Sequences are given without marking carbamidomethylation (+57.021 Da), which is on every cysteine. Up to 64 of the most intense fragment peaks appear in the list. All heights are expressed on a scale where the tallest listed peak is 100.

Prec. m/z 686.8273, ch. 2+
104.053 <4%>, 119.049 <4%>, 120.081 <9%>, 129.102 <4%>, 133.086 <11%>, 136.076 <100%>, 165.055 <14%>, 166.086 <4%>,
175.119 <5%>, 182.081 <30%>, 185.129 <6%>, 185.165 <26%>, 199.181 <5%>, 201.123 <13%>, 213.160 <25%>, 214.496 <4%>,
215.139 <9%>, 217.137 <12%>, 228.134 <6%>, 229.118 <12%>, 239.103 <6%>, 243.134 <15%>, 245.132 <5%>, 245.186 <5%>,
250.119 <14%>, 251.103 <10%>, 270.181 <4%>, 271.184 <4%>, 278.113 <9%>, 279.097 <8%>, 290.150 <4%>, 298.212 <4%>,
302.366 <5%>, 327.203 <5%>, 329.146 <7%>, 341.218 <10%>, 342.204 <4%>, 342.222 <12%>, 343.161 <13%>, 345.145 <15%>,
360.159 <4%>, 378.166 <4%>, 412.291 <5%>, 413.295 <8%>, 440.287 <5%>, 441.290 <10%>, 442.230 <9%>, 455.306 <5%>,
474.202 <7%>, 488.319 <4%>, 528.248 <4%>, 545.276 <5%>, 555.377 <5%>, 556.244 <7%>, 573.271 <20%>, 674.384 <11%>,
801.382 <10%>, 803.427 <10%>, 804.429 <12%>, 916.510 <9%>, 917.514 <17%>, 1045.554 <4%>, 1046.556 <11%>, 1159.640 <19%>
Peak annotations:
182.081: y1
345.145: y2
245.132: b2
360.159: b3
474.202: b4
573.271: b5
801.382: b7
556.244: b5-NH3
217.137: a2
545.276: a5
327.203: NVI internal
329.146: DNV internal
342.204: IDI internal
343.161: LDN internal
442.230: LDNV internal
104.053: imm(M)
136.076: imm(Y)
Proposed sequence: MLDNVIDINYY
Confidence: secure
Formula: C62H93N13O20S; Monoisotopic mass: 1371.6381 Da; Mass error: +1.5 ppm; Share of listed intensity explained: 38%; Bonds covered: 7 of 10; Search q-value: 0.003; Specificity: one end was not made by the enzyme

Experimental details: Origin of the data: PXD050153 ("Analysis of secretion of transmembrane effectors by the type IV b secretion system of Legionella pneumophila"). Taxonomy: Legionella pneumophila. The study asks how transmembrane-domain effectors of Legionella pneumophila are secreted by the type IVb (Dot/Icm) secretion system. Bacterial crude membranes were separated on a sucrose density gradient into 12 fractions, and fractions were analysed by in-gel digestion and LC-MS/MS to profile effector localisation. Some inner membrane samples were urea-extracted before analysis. enzyme=trypsin. Acquisition details: instrument Q Exactive, fragmentation HCD.